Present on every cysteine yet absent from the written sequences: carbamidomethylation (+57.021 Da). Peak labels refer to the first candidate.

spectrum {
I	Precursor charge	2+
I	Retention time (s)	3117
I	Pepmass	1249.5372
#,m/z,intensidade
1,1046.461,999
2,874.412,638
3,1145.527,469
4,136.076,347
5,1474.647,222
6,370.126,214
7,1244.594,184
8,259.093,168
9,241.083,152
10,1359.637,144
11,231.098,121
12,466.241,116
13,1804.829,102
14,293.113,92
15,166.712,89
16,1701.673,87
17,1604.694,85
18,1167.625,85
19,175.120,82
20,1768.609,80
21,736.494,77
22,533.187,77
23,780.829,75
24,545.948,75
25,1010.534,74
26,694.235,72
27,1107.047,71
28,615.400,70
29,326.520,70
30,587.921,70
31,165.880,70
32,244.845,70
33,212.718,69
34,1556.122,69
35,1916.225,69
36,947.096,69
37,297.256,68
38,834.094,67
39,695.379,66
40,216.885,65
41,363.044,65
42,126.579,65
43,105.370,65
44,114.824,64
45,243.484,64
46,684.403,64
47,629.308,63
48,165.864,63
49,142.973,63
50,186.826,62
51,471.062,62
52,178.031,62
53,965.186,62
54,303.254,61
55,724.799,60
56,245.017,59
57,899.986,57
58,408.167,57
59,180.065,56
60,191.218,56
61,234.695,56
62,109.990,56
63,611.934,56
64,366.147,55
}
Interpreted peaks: y9 at 1046.461, y7 at 874.412, y10 at 1145.527, Y immonium at 136.076, y13 at 1474.647, b3-H2O at 370.126, y11 at 1244.594, b2 at 259.093, b2-H2O at 241.083, y12 at 1359.637, a2 at 231.098, y3 at 466.241, internal EY at 293.113, y1 at 175.120, b4-H2O at 533.187, y4 at 629.308
Candidate sequences:
- EEEYGSSLEDDVVGDTSGYYQR: fairly high
PTMs: none
Precursor error: +7.7 ppm
Matched intensity: 56%
Protein match: Annexin A5 (ANXA5, P08758)
Location: 130-151
Taxon: Homo sapiens

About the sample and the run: The sample was obtained from Homo sapiens. Conditions of this sample: clinical group: histologically normal; time: adult; material: liver; extract: basic reversed-phase peptide fractionation; method: basic reversed-phase fractionation, LTQ Orbitrap Velos; fraction: 04. MS/MS fragmentation: HCD.